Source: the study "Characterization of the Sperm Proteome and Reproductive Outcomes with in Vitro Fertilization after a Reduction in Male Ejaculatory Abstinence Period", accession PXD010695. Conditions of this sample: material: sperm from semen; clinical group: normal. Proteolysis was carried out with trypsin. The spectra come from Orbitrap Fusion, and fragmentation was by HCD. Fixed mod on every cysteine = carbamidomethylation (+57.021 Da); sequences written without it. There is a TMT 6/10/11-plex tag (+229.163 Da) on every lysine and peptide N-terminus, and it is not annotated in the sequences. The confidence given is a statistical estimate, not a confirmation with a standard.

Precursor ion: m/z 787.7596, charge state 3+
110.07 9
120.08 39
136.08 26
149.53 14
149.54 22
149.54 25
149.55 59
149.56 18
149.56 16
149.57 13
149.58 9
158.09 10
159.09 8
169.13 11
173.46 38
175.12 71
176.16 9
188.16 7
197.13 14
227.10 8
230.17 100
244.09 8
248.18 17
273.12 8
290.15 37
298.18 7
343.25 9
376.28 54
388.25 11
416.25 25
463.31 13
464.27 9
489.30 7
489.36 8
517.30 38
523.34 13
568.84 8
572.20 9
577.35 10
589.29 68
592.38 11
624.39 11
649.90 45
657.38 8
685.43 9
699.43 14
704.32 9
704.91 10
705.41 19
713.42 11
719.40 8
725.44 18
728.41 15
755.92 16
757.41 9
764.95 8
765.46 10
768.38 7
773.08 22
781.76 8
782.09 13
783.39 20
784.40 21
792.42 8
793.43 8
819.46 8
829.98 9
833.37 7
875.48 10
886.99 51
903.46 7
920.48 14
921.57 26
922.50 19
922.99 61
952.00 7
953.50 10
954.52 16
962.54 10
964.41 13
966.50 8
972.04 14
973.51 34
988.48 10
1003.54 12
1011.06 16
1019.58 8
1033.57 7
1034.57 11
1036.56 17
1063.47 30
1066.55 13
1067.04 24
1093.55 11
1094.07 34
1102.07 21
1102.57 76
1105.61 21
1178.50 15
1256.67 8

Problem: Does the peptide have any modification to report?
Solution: None to report.

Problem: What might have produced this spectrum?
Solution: WTPVIKDVMEDAVEDR
Assignment confidence: 0.99

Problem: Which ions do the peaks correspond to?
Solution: {"y1-NH3": 158.09, "imm W": 159.09, "y1": 175.12, "intact tag": 230.17, "y2-NH3": 273.12, "y2": 290.15, "internal TPV": 298.18, "a1": 388.25, "b1": 416.25, "a2": 489.30, "b2": 517.30, "y5": 589.29, "b6(2+)": 592.38, "b7(2+)": 649.90, "a4": 685.43, "b8(2+)": 699.43, "y6": 704.32, "b4": 713.42, "b9(2+)": 764.95, "b9(2+) M+1": 765.46, "y11(2+)": 768.38, "prec-H2O(3+)": 781.76, "prec-NH3(3+)": 782.09, "y7": 833.37, "b11(2+)": 886.99, "b12(2+)": 922.50, "y14(2+)": 922.99, "y8": 964.41, "b13(2+)": 972.04, "y15(2+)": 973.51, "b14(2+)": 1036.56, "y9": 1063.47, "b15(2+)": 1094.07, "y10": 1178.50}

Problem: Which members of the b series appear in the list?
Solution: b1, b2, b4, b6, b7, b8, b9, b11, b12, b13, b14 and b15.

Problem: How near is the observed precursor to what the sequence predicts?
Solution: Calculated m/z: 787.7557; error: +5.0 ppm.